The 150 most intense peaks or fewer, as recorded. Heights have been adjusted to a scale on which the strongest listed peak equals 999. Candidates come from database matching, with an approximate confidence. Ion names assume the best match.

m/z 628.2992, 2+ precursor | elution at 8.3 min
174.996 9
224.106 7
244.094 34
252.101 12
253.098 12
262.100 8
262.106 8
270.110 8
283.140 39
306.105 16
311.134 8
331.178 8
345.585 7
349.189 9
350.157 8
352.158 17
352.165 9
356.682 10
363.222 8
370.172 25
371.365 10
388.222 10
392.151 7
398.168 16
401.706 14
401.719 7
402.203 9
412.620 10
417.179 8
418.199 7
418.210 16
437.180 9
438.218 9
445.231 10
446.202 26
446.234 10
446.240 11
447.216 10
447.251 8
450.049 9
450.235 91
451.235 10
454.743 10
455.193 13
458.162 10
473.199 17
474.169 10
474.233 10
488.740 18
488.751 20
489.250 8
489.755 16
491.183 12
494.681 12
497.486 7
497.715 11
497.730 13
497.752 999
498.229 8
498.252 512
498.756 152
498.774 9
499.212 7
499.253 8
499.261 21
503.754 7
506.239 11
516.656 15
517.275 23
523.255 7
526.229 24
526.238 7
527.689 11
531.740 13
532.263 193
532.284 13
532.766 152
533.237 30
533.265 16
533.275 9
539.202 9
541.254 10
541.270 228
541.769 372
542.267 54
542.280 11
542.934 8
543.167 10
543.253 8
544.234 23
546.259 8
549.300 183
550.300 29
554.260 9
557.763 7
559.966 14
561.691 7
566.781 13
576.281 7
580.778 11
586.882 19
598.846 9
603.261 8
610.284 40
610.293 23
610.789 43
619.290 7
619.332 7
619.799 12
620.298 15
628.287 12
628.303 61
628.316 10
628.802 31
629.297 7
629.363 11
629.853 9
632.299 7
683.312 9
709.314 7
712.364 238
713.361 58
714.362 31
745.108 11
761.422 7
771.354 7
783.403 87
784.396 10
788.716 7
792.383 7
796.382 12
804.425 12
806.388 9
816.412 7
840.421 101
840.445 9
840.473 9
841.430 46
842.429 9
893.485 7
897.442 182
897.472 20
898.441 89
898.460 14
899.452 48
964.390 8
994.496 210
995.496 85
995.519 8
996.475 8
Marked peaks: b3-H2O (244.094); b3 (262.106); internal-PGGA (283.140); y6^2 (356.682); b5-H2O (398.168); internal-PGGAY (446.202); y4 (450.235); y4 13C (451.235); b6-H2O (455.193); b6 (473.199); y10-H2O^2 (488.751); y10-H2O^2 13C (489.250); y10^2 (497.752); y10^2 13C (498.252); y10^2 13C2 (498.756); y10^2 13C3 (499.253); b11-H2O^2 (523.255); b7-H2O (526.229); b11^2 (532.263); b11^2 13C (532.766); b11^2 13C2 (533.265); y11^2 (541.270); b7 (544.234); y5 (549.300); y5 13C (550.300); p-H2O^2 (619.290); p^2 (628.303); p^2 13C (628.802); y6 (712.364); y6 13C (713.361); y6 13C2 (714.362); y7 (783.403); y8 (840.421); y8 13C (841.430); y8 13C2 (842.429); y9 (897.442); y9 13C (898.441); y10 (994.496); y10 13C (995.496)
Match: SSSPGGAYVTRSS
Estimated probability: 0.99
Mods: none; Molecular formula: C51H82N16O21; Calculated monoisotopic mass: 1254.5840 Da; Matched intensity: 71%; Bond coverage: 9 of 12; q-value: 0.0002; From protein: Vimentin (Vim, P20152); Neutral mass: 1254.584 Da; Residues whose order the peaks leave open: T10-R11

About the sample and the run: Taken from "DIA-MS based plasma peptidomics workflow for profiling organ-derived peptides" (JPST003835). Sampled organism(s): Mus musculus. The sample: material: kidney; extract: endogenous peptide extract. Was there a digestion step? No, the peptides were measured without protease treatment. The instrument was timsTOF HT.